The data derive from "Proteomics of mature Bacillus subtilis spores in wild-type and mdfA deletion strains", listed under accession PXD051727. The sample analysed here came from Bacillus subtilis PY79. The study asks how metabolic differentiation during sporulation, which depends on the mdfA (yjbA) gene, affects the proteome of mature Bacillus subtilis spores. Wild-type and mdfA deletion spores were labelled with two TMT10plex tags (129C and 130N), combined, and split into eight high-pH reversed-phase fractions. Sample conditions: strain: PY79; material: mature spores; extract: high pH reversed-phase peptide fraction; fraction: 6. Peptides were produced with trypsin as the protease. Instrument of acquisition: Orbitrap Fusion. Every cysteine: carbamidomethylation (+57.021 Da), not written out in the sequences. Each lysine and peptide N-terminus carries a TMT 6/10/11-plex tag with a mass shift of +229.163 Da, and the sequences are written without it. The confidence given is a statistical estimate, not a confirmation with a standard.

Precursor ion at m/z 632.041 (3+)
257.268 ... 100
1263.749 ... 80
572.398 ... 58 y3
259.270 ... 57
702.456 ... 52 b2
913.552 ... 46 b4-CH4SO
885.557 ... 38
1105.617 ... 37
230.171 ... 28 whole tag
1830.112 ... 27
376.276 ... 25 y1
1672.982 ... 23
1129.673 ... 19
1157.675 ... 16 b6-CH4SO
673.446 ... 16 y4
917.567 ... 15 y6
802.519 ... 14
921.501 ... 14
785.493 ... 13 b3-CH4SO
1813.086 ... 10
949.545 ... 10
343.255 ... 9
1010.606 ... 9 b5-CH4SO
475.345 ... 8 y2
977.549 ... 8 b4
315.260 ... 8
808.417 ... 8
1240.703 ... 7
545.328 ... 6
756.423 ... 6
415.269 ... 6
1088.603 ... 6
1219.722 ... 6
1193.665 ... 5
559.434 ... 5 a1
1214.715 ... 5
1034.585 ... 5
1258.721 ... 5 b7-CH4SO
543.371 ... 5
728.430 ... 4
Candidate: KDM[Oxidation]QPFTPVK
Conf.: firm
Molecular formula: C78[13C]12H147N16[15N]3O22S | Explained intensity: 37% | Protein: Protein CotJA (cotJA, Q45536) | Residues: 2-11 | Organism: Bacillus subtilis | Precursor neutral mass: 1893.101 Da